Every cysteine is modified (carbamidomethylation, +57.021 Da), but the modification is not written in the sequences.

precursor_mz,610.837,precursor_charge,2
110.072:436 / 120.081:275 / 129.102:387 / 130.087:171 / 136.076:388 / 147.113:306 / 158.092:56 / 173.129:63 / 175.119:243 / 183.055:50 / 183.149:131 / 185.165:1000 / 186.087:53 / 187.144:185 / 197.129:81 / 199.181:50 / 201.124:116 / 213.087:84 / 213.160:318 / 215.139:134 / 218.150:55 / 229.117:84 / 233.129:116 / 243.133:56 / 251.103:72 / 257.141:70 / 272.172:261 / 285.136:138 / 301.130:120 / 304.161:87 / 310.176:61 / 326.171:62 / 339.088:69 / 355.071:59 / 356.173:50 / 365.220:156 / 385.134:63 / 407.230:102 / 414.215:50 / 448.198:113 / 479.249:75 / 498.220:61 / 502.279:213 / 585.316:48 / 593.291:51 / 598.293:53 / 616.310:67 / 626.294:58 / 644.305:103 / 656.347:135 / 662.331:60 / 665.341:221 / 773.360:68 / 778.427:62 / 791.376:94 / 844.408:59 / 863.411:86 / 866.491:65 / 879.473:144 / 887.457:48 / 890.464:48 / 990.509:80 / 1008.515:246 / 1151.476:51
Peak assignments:
110.072  immonium H
120.081  immonium F
129.102  y1-H2O
130.087  y1-NH3
136.076  immonium Y
147.113  y1
185.165  a2
187.144  TI-CO internal
197.129  TI-H2O internal
201.124  y2-NH3
213.160  b2
215.139  TI internal
218.150  y2
229.117  VE internal
257.141  HF-CO internal
285.136  HF internal
301.130  YH internal
356.173  HFA internal
365.220  y3
414.215  IYH internal
448.198  YHF internal
502.279  y4
665.341  y5
778.427  y6
879.473  y7
990.509  y8-H2O
1008.515  y8
Best candidate: LVETIYHFAK (near certain, 99%)
Molecular formula: C59H89N13O15
Monoisotopic mass: 1219.6601 Da
Intensity explained: 65%
Bond coverage: 8 of 9
Order taken from the database: L1-V2

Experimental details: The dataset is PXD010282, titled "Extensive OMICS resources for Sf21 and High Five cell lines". Species listed for the study: Spodoptera frugiperda and Trichoplusia ni. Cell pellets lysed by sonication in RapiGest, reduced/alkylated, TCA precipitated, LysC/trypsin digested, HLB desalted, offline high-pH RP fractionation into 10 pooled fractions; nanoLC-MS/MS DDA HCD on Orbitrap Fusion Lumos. Experimental condition: strain: Sf21; material: cells; extract: tryptic peptides, high pH reversed-phase prefractionated; method: MaxQuant Andromeda peak list, HCD FTMS. Peptides were generated by digestion with trypsin. Fragment peaks have been charge-reduced to 1+ wherever their charge could be determined.